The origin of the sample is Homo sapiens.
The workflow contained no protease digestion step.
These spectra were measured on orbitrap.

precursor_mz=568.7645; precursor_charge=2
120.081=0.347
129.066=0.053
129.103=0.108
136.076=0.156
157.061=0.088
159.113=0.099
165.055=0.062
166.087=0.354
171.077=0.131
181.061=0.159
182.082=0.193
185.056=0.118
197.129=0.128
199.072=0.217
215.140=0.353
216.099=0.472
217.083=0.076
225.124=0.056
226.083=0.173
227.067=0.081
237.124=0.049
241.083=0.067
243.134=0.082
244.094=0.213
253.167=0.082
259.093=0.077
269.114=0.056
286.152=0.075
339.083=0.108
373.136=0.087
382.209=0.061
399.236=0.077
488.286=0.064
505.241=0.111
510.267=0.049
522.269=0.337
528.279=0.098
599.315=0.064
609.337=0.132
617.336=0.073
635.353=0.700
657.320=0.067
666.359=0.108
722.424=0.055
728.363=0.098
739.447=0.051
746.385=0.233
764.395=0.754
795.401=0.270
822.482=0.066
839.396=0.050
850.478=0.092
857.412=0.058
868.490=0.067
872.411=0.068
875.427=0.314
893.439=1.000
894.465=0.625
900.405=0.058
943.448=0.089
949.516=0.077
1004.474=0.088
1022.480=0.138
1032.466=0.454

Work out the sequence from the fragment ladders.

The precursor m/z of 568.7645 at charge 2+ translates to a neutral mass of 1135.514 Da.

y-ion series, C-terminus onward, starting at 19.018 (water plus a proton):
y1 166.087: +147.069 = F
y2 237.124: +71.037 = A
y4 522.269: +285.145 = possibly E + R, or V + W
y5 635.353: +113.084 = L/I
y6 764.395: +129.042 = E
y7 893.439: +129.044 = E
y8 1022.480: +129.041 = E
Gap from the last y ion to MH+: 114.04 = N

Here is the b series, read from the N-terminus and starting from a proton (1.007):
b2 244.094: +243.087 = possibly D + Q, or E + N, or G + W
b3 373.136: +129.042 = E
b ion 900.405: +527.269 = an open gap
Subtract the last b ion from the whole peptide (MH+, less water): 218.11 = possibly A + F

From these steps alone: NEEEL[285.145 Da]AF. Read L as L or I.

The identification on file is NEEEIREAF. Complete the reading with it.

RE weighs 285.144, for the gap of 285.145.
Calculated mass 1135.515 Da; observed 1135.514 Da.

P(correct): 99%
Labelled peaks: imm F 120.08, y1 166.09, EI-28 internal 215.14, a2 216.10, EI-18 internal 225.12, b2-18 226.08, b2-17 227.07, y2 237.12, EE-18 internal 241.08, EI internal 243.13, b2 244.09, EE internal 259.09, RE internal 286.15, b3 373.14, EIR internal 399.24, y4-17 505.24, y4 522.27, EEIR internal 528.28, y5-18 617.34, y5 635.35, y6-18 746.39, y6 764.40, a7 872.41, y7-18 875.43, y7 893.44, b7 900.41, y8-18 1004.47, y8 1022.48